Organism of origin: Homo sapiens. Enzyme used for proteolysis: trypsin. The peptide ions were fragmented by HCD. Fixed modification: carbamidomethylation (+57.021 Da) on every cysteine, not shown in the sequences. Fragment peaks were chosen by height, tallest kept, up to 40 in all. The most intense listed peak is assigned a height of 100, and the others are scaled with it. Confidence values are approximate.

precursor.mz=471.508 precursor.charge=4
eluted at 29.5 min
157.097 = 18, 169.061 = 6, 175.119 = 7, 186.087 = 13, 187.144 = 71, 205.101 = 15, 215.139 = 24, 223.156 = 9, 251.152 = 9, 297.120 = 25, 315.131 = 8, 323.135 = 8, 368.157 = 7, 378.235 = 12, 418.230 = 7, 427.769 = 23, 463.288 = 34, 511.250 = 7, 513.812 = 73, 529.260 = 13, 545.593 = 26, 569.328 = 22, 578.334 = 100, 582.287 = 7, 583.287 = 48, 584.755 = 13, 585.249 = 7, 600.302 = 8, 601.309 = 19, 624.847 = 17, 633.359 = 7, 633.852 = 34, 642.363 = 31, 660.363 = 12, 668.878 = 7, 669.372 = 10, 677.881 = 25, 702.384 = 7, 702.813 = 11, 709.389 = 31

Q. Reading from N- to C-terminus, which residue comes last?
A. Arginine, symbol R.

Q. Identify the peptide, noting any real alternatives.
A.
1. TLEGQAQETAVAQRKPR, very high

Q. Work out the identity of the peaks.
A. 175.12 y1, 186.09 internal-GQ, 187.14 a2, 215.14 b2, 297.12 internal-EGQ-H2O, 315.13 internal-EGQ, 378.24 y6^2+, 427.77 y7^2+, 463.29 y8^2+, 511.25 b5-H2O, 513.81 y9^2+, 529.26 b5, 569.33 y10-H2O^2+, 578.33 y10^2+, 582.29 b6-H2O, 600.30 b6, 633.36 y11-H2O^2+, 633.85 y11-NH3^2+, 642.36 y11^2+, 668.88 y12-H2O^2+, 669.37 y12-NH3^2+, 677.88 y12^2+